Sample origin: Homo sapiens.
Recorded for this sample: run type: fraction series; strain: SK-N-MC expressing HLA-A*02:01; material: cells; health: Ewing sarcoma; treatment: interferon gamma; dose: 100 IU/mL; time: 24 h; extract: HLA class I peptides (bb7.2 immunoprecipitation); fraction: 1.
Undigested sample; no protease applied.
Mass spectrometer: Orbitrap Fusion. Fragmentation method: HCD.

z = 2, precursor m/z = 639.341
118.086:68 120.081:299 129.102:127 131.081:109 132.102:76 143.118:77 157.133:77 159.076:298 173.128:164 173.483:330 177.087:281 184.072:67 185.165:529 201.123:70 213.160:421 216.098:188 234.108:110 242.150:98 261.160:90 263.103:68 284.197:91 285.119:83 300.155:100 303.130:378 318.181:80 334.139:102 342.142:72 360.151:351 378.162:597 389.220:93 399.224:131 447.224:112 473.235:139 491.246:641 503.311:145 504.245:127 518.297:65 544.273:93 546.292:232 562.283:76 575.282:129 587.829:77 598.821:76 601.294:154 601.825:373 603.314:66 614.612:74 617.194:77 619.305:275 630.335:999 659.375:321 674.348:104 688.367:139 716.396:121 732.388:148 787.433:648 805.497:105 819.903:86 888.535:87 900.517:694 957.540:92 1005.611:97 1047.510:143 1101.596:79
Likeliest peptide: VLADFLGAIGSGTG
Estimated probability: 99%
PTMs: none | Chemical formula: C57H92N14O19 | Backbone bonds with an ion: 11 of 13 | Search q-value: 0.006 | Precursor neutral mass: 1276.667 Da | Stretches of unproven order: V1-L2, T13-G14
Peak annotations: 630.335 [p-H2O^2] | 900.517 [b9] | 787.433 [b8] | 491.246 [y6] | 378.162 [y5] | 185.165 [a2] | 213.160 [b2] | 303.130 [y4-H2O] | 360.151 [y5-H2O] | 659.375 [b6] | 120.081 [immonium F] | 159.076 [y2-H2O] | 177.087 [y2] | 619.305 [y8] | 546.292 [b5] | 216.098 [y3-H2O] | 601.294 [y8-H2O] | 732.388 [y9] | 1047.510 [y12-H2O] | 473.235 [y6-H2O] | 399.224 [b4] | 716.396 [b7] | 447.224 [int(LADF)] | 234.108 [y3] | 334.139 [int(ADF)] | 300.155 [int(LAD)] | 242.150 [int(LGA)] | 389.220 [int(FLGA)] | 544.273 [y7-H2O] | 957.540 [b10] | 284.197 [b3] | 261.160 [int(FL)] | 318.181 [int(FLG)] | 1101.596 [b12] | 562.283 [y7] | 263.103 [int(DF)] | 518.297 [a5]